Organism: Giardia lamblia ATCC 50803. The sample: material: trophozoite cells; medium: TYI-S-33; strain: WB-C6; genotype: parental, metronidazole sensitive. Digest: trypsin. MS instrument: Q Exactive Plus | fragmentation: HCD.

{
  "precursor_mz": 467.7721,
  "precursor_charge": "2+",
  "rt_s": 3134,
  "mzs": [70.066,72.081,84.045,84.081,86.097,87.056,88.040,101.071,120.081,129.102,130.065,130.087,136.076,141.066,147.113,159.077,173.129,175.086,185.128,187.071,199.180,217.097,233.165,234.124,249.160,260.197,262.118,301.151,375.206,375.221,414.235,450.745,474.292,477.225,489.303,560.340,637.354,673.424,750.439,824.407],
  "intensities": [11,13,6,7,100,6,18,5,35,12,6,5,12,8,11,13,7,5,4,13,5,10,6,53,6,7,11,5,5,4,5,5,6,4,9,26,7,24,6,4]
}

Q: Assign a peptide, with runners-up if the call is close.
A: NFLATQLK (98%)

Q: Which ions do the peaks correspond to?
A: 84.045 -> immonium Q-NH3, 84.081 -> immonium K-NH3, 86.097 -> immonium L/I, 87.056 -> a1, 101.071 -> immonium Q, 120.081 -> immonium F, 129.102 -> y1-H2O, 130.087 -> y1-NH3, 147.113 -> y1, 185.128 -> int. LA, 234.124 -> a2, 260.197 -> y2, 262.118 -> b2, 301.151 -> int. ATQ, 375.206 -> b3, 414.235 -> int. LATQ, 489.303 -> y4, 560.340 -> y5, 673.424 -> y6

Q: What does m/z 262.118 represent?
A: m/z 262.118 is b2: the first 2 residues (NF), charge 1+.

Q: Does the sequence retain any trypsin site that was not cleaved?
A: No missed sites.

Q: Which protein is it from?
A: Ribosomal protein L10a (GL50803_001345, A0A644FB74, Giardia intestinalis), residues 188 to 195.

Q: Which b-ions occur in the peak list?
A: b2 and b3.